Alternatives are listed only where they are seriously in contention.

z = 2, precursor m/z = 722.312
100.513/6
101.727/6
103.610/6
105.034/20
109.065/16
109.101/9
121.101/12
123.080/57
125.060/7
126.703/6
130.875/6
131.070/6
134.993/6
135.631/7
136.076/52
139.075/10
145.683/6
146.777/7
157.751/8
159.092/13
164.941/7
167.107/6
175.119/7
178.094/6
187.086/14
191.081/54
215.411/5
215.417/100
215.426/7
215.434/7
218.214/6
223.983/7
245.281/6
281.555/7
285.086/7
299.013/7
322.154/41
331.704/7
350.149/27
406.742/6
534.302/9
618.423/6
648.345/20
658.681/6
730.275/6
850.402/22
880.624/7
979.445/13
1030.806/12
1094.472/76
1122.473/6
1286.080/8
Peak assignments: 175.119 y1; 534.302 y4; 648.345 y5; 850.402 y7; 979.445 y8; 1094.472 y9; 350.149 b2; 322.154 a2; 136.076 Imm-Y; 159.092 Imm-W
Rank 1: YWDESDNPVYR [0.99]
Elemental formula: C65H86N16O22 | Matched intensity: 35% | Backbone bonds with an ion: 6 of 10 | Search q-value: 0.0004 | Taxon: Synechocystis sp. | Residues whose order the peaks leave open: Y1-W2, S5-D6, P8-Y10

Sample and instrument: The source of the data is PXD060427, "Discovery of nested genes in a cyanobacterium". This one is from Synechocystis sp. PCC 6803. Experimental condition: strain: PCC 6803 wild type; material: cells; genotype: wild type carrying rhamnose-inducible FLAG-tagged protein plasmid; medium: CD medium, high-density cultivation; time: 24 h after rhamnose induction; extract: anti-FLAG co-immunoprecipitation eluate. Peptides were generated by digestion with trypsin. Measured on Q Exactive HF. The peak lists were processed by MaxQuant, which moves fragments of known charge to their 1+ m/z.